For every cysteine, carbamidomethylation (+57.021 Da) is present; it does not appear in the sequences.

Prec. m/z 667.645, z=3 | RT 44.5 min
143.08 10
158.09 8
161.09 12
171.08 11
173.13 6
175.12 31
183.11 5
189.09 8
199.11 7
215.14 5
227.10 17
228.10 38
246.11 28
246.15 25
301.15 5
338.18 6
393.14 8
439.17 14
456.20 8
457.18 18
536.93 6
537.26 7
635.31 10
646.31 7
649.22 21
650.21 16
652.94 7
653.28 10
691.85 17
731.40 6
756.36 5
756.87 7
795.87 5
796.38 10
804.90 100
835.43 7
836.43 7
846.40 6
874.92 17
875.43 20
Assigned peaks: 175.12: y1+; 635.31: y10++; 691.85: y11++; 804.90: y13++; 189.09: b2+; 246.11: b3+; 393.14: b4+; 158.09: y1-NH3+; 796.38: y13-NH3++; 171.08: b2-H2O+; 228.10: b3-H2O+; 161.09: a2+; 646.31: p-CH4SO+++; 199.11: int. PE-CO; 215.14: int. TL; 227.10: int. PE
Putative peptide: TSGM[+15.9949]PEICQEYSGTLRR
ID confidence: 90%
Modified residues: oxidation on M4
Theoretical neutral mass: 1999.9092 Da
Bonds covered: 6 of 16
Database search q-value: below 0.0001
Protein's organism: Homo sapiens
Precursor neutral mass: 1999.913 Da

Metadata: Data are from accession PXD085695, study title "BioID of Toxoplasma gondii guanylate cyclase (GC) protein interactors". The sample was taken from Toxoplasma gondii RH. Experimental condition: strain: RH; material: tachyzoites (purified from human foreskin fibroblasts); treatment: biotin 160 µM; time: 18 h; medium: D10 medium on human foreskin fibroblasts; extract: streptavidin pull-down of biotinylated proteins, on-bead trypsin digest. Enzymatic digestion was performed using trypsin. Source instrument: Q Exactive.